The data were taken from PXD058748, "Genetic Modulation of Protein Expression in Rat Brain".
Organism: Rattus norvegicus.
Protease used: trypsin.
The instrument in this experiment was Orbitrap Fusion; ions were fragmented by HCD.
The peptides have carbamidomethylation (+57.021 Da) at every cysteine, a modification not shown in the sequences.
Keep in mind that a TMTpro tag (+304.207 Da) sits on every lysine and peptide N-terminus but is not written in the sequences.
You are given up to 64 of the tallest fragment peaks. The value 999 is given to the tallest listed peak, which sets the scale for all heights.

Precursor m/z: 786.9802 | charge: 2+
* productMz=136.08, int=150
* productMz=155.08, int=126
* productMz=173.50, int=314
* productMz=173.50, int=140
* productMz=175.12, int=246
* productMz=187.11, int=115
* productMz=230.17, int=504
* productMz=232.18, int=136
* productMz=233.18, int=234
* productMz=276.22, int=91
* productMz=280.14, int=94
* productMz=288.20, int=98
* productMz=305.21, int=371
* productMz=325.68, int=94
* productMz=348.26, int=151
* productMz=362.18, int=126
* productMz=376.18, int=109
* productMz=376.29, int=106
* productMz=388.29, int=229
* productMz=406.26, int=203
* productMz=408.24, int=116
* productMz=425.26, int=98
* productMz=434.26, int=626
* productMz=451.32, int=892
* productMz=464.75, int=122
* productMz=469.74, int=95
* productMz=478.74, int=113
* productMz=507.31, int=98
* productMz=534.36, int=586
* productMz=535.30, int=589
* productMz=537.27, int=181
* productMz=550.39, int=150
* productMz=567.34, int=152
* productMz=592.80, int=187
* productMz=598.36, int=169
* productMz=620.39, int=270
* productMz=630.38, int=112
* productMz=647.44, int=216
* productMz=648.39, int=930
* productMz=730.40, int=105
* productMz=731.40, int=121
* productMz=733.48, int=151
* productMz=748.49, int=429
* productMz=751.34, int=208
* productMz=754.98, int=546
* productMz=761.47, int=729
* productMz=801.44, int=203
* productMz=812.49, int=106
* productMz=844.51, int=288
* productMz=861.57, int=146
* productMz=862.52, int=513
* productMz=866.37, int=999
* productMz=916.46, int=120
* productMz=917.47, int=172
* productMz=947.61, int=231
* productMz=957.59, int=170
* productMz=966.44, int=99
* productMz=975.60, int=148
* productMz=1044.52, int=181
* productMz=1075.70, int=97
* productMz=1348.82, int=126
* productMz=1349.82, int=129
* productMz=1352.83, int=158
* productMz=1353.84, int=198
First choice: ETLITIM[+15.9949]K (0.99)
Mods: oxidation on M7 | Elemental formula: C58[13C]14H127N11[15N]4O20S | Calculated mass: 1571.9454 Da | Precursor error: +0.3 ppm | Matched intensity: 55% | From protein: Secretogranin-3 (Scg3, P47868) | Protein's organism: Rattus norvegicus | Residues whose order the peaks leave open: none
Peak labels:
ion	m/z
y1	451.32
y2	598.36
y4	812.49
b1	434.26
b2	535.30
b3	648.39
b4	761.47
b5	862.52
b6	975.60
y2-CH4SO	534.36
y3-CH4SO	647.44
y4-CH4SO	748.49
y5-CH4SO	861.57
y7-CH4SO	1075.70
b3-H2O	630.38
b5-H2O	844.51
b6-H2O	957.59
a1	406.26
a2	507.31
a3	620.39
a4	733.48
a6	947.61
parent-CH4SO(2+)	754.98
cleaved tag	305.21